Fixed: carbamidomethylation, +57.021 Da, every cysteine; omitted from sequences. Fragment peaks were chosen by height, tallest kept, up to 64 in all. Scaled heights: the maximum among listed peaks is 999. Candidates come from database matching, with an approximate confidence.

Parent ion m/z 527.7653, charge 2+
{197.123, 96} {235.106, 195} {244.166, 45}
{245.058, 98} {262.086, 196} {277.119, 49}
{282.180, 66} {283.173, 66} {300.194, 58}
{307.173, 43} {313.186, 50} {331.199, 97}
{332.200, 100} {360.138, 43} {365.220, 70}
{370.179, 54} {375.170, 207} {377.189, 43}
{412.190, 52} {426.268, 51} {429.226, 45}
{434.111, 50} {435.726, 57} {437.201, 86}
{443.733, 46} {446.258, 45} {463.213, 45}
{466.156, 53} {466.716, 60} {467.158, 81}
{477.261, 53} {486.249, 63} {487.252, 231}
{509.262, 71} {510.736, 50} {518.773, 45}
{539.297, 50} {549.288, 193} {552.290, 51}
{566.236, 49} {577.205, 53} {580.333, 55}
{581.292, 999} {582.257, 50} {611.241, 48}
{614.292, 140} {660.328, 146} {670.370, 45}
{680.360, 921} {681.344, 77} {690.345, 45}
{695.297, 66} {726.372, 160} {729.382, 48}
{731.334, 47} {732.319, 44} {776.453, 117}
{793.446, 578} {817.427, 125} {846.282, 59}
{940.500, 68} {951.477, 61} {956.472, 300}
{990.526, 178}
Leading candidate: NM[+15.9949]LVSYSPK (prob. 0.99)
PTMs: oxidation on M2
Calculated mass: 1053.5165 Da
Intensity explained: 45%
Bonds covered: 5 of 8
Protein: Aldehyde dehydrogenase (CCNA_03695, A0A0H3CCV8)
Residues: 493-501
Taxon: Caulobacter vibrioides
Order taken from the database: N1-M2, S5-Y6, P8-K9
Peak identities: y5+ (581.292), y6+ (680.360), y7+ (793.446), b3+ (375.170), b2+ (262.086), b2-NH3+ (245.058), y3+ (331.199), internal-VSYS (437.201), internal-LVS-H2O (282.180), internal-LVS (300.194), y3-H2O+ (313.186), y2+ (244.166)

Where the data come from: The sample was taken from Caulobacter vibrioides NA1000. The protease used was trypsin. Data acquired on timsTOF Pro.